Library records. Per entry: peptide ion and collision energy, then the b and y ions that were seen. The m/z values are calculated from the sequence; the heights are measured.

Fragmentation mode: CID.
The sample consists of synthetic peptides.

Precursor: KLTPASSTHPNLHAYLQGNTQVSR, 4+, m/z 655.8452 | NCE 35
242.186 / 5 = b2;
245.143 / 1 = y4++;
256.166 / 1 = b5++;
262.151 / 7 = y2;
295.666 / 1 = y5++;
308.503 / 1 = b9+++;
340.854 / 1 = b10+++;
343.198 / 7 = b7++;
343.234 / 7 = b3;
361.219 / 10 = y3;
378.868 / 1 = b11+++;
381.199 / 1 = y7++;
416.563 / 1 = b12+++;
440.287 / 2 = b4;
445.228 / 10 = y8++;
462.249 / 30 = b13+++;
462.251 / 30 = b9++;
485.928 / 40 = b14+++;
489.278 / 18 = y4;
496.264 / 2 = y13+++;
501.770 / 12 = y9++;
511.324 / 1 = b5;
540.283 / 100 = b15+++;
566.629 / 7 = y15+++;
567.799 / 2 = b11++;
577.977 / 63 = b16+++;
583.302 / 11 = y10++;
590.326 / 24 = y5;
598.356 / 8 = b6;
612.315 / 11 = y16+++;
618.820 / 10 = y11++;
624.341 / 20 = b12++;
639.671 / 35 = b18+++;
645.998 / 10 = y17+++;
677.685 / 22 = b19+++;
685.388 / 6 = b7;
687.350 / 6 = y12++;
692.870 / 31 = b13++;
704.019 / 22 = y19+++;
704.369 / 22 = y6;
711.368 / 29 = b20+++;
727.698 / 6 = y20+++;
728.389 / 40 = b14++;
754.054 / 33 = b21+++;
760.049 / 95 = y21+++;
761.390 / 95 = y7;
786.436 / 7 = b8;
800.913 / 14 = y14++;
809.920 / 62 = b15++;
816.087 / 5 = b23+++;
831.426 / 73 = y23+++;
849.440 / 40 = y15++;
866.462 / 64 = b16++;
889.449 / 50 = y8;
917.969 / 4 = y16++;
923.495 / 8 = b9;
930.492 / 16 = b17++;
959.003 / 9 = b18++;
968.493 / 3 = y17++;
1002.533 / 18 = y9;
1012.009 / 2 = y18++;
1016.024 / 5 = b19++;
1020.547 / 1 = b10;
1055.525 / 3 = y19++;
1066.548 / 1 = b20++;
1091.043 / 1 = y20++;
1130.577 / 2 = b21++;
1134.590 / 1 = b11;
1139.570 / 6 = y21++;
1165.596 / 5 = y10;
1223.627 / 1 = b23++;
1236.633 / 2 = y11;
1247.674 / 1 = b12;
1373.692 / 1 = y12;
1731.918 / 1 = b16

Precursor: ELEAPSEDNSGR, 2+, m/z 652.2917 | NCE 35
232.140 / 1 = y2;
243.134 / 2 = b2;
319.172 / 1 = y3;
339.146 / 1 = y6++;
372.177 / 6 = b3;
382.662 / 1 = y7++;
431.188 / 31 = y8++;
433.215 / 2 = y4;
443.214 / 7 = b4;
466.707 / 10 = y9++;
531.228 / 6 = y10++;
540.266 / 1 = b5;
548.242 / 7 = y5;
587.770 / 1 = y11++;
627.298 / 1 = b6;
677.285 / 3 = y6;
756.341 / 1 = b7;
764.317 / 4 = y7;
861.370 / 100 = y8;
871.368 / 1 = b8;
932.407 / 19 = y9;
985.411 / 1 = b9;
1061.449 / 6 = y10;
1072.443 / 1 = b10;
1129.464 / 1 = b11;
1174.533 / 1 = y11

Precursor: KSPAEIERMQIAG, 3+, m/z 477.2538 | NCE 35
147.076 / 4 = y2;
157.097 / 1 = b3++;
216.134 / 1 = b2;
257.137 / 1 = b5++;
260.160 / 4 = y3;
313.187 / 1 = b3;
313.679 / 1 = b6++;
338.184 / 1 = y6++;
378.200 / 1 = b7++;
384.224 / 1 = b4;
388.219 / 1 = y4;
402.705 / 1 = y7++;
456.251 / 2 = b8++;
459.247 / 4 = y8++;
513.267 / 1 = b5;
519.260 / 1 = y5;
521.771 / 2 = b9++;
523.769 / 1 = y9++;
559.287 / 1 = y10++;
585.800 / 27 = b10++;
607.814 / 1 = y11++;
626.351 / 1 = b6;
642.342 / 100 = b11++;
651.330 / 2 = y12++;
675.361 / 1 = y6;
677.861 / 33 = b12++;
755.393 / 1 = b7;
804.403 / 1 = y7;
911.495 / 1 = b8;
917.487 / 1 = y8;
1042.535 / 1 = b9

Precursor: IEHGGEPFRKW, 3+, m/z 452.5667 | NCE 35
167.100 / 1 = y2++;
205.097 / 2 = y1;
219.111 / 1 = b4++;
243.134 / 8 = b2;
245.150 / 1 = y3++;
312.143 / 1 = b6++;
333.192 / 1 = y2;
360.669 / 1 = b7++;
367.211 / 32 = y5++;
380.193 / 5 = b3;
431.732 / 1 = y6++;
434.203 / 1 = b8++;
437.214 / 1 = b4;
460.243 / 1 = y7++;
488.754 / 18 = y8++;
489.293 / 8 = y3;
494.236 / 1 = b5;
512.254 / 1 = b9++;
557.283 / 100 = y9++;
576.301 / 6 = b10++;
621.804 / 16 = y10++;
623.278 / 11 = b6;
636.362 / 1 = y4;
720.331 / 1 = b7;
733.414 / 4 = y5;
862.457 / 1 = y6;
867.400 / 1 = b8;
919.478 / 1 = y7;
976.500 / 1 = y8;
1023.501 / 1 = b9

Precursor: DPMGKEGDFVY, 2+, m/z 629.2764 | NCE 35
182.081 / 5 = y1;
213.087 / 2 = b2;
265.126 / 1 = b5++;
281.150 / 7 = y2;
344.127 / 6 = b3;
358.158 / 1 = b7++;
401.149 / 3 = b4;
415.671 / 1 = b8++;
428.218 / 2 = y3;
429.206 / 1 = y7++;
489.205 / 25 = b9++;
523.237 / 14 = y9++;
529.244 / 27 = b5;
538.740 / 100 = b10++;
543.245 / 1 = y4;
571.763 / 7 = y10++;
600.266 / 1 = y5;
658.286 / 3 = b6;
715.308 / 3 = b7;
729.309 / 2 = y6;
830.335 / 9 = b8;
857.404 / 4 = y7;
914.425 / 24 = y8;
977.403 / 47 = b9;
1045.466 / 5 = y9;
1076.472 / 43 = b10

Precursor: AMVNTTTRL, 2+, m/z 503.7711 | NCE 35
203.085 / 28 = b2;
288.203 / 7 = y2;
296.177 / 1 = y5++;
302.153 / 16 = b3;
353.198 / 3 = y6++;
389.251 / 13 = y3;
402.732 / 33 = y7++;
416.196 / 11 = b4;
438.224 / 100 = b8++;
468.253 / 5 = y8++;
490.298 / 21 = y4;
517.244 / 8 = b5;
591.346 / 19 = y5;
618.292 / 3 = b6;
705.389 / 58 = y6;
719.339 / 1 = b7;
804.457 / 48 = y7;
875.440 / 10 = b8;
935.498 / 1 = y8

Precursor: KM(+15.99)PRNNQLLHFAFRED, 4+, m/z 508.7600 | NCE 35
177.102 / 2 = b4+++;
187.099 / 1 = b3++;
210.098 / 1 = y3++;
215.116 / 2 = b5+++;
253.131 / 1 = b6+++;
263.087 / 5 = y2;
265.149 / 2 = b4++;
276.138 / 7 = b2;
283.632 / 1 = y4++;
322.171 / 1 = b5++;
333.512 / 4 = b8+++;
345.507 / 2 = y8+++;
371.206 / 4 = b9+++;
373.190 / 3 = b3;
379.192 / 9 = b6++;
383.201 / 4 = y9+++;
419.188 / 8 = y3;
425.888 / 4 = y10+++;
443.222 / 10 = b7++;
465.915 / 22 = b11+++;
499.764 / 19 = b8++;
501.916 / 1 = y12+++;
517.756 / 7 = y8++;
529.292 / 5 = b4;
538.617 / 4 = b13+++;
556.306 / 62 = b9++;
566.257 / 66 = y4;
574.298 / 5 = y9++;
586.301 / 73 = y14+++;
624.835 / 66 = b10++;
633.665 / 12 = b15+++;
635.313 / 57 = y15+++;
637.294 / 100 = y5;
638.328 / 42 = y10++;
643.334 / 3 = b5;
695.349 / 9 = y11++;
698.369 / 25 = b11++;
752.371 / 4 = y12++;
757.377 / 21 = b6;
784.362 / 69 = y6;
807.422 / 2 = b13++;
830.421 / 2 = y13++;
885.436 / 5 = b7;
885.473 / 5 = b14++;
921.421 / 10 = y7;
952.465 / 1 = y15++;
998.520 / 1 = b8;
1034.505 / 1 = y8;
1111.604 / 1 = b9;
1147.589 / 1 = y9;
1248.663 / 1 = b10

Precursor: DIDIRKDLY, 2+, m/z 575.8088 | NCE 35
182.081 / 6 = y1;
229.118 / 17 = b2;
295.165 / 11 = y2;
344.145 / 16 = b3;
347.698 / 1 = y5++;
371.216 / 7 = b6++;
404.240 / 74 = y6++;
410.192 / 1 = y3;
428.730 / 32 = b7++;
457.229 / 1 = b4;
461.753 / 47 = y7++;
485.272 / 31 = b8++;
518.295 / 100 = y8++;
538.287 / 6 = y4;
613.330 / 5 = b5;
694.388 / 11 = y5;
741.425 / 61 = b6;
807.472 / 22 = y6;
856.452 / 25 = b7;
922.499 / 36 = y7;
969.536 / 5 = b8;
1035.583 / 1 = y8

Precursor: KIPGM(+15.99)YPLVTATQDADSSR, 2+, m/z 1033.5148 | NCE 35
339.239 / 1 = b3;
349.183 / 2 = y3;
396.261 / 1 = b4;
464.210 / 1 = y4;
508.286 / 1 = b9++;
526.236 / 1 = y10++;
535.247 / 6 = y5;
543.296 / 1 = b5;
594.328 / 1 = b11++;
632.312 / 1 = y12++;
650.274 / 1 = y6;
680.839 / 1 = y13++;
706.359 / 1 = b6;
762.370 / 1 = y14++;
766.395 / 1 = b14++;
778.333 / 2 = y7;
803.412 / 1 = b7;
835.888 / 1 = y15++;
859.427 / 1 = b16++;
864.399 / 1 = y16++;
879.380 / 4 = y8;
902.943 / 1 = b17++;
912.925 / 100 = y17++;
916.496 / 1 = b8;
946.459 / 1 = b18++;
950.417 / 5 = y9;
969.467 / 16 = y18++;
1015.565 / 15 = b9;
1051.465 / 13 = y10;
1116.612 / 1 = b10;
1150.533 / 4 = y11;
1187.649 / 1 = b11;
1263.618 / 1 = y12;
1288.697 / 1 = b12;
1360.670 / 20 = y13;
1416.755 / 1 = b13;
1523.734 / 4 = y14;
1531.782 / 3 = b14;
1602.820 / 1 = b15;
1670.769 / 1 = y15;
1717.847 / 2 = b16;
1727.791 / 1 = y16;
1804.879 / 1 = b17;
1824.843 / 2 = y17;
1891.911 / 1 = b18;
1937.927 / 1 = y18

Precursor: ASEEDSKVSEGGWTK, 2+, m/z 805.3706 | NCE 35
248.160 / 6 = y2;
288.119 / 1 = b3;
374.161 / 5 = b7++;
417.162 / 4 = b4;
423.696 / 1 = b8++;
432.217 / 1 = y8++;
434.240 / 6 = y3;
467.212 / 1 = b9++;
491.261 / 6 = y4;
496.264 / 5 = y9++;
531.733 / 5 = b10++;
532.189 / 13 = b5;
539.780 / 7 = y10++;
548.283 / 47 = y5;
560.244 / 1 = b11++;
588.754 / 2 = b12++;
597.293 / 7 = y11++;
619.221 / 13 = b6;
661.815 / 20 = y12++;
677.325 / 18 = y6;
681.794 / 2 = b13++;
726.336 / 23 = y13++;
732.318 / 8 = b14++;
747.316 / 14 = b7;
764.357 / 100 = y7;
769.852 / 14 = y14++;
846.384 / 38 = b8;
863.426 / 80 = y8;
933.416 / 8 = b9;
991.521 / 29 = y9;
1062.459 / 21 = b10;
1078.553 / 65 = y10;
1119.480 / 3 = b11;
1176.501 / 10 = b12;
1193.580 / 29 = y11;
1322.622 / 11 = y12;
1362.581 / 16 = b13;
1451.665 / 3 = y13;
1463.629 / 10 = b14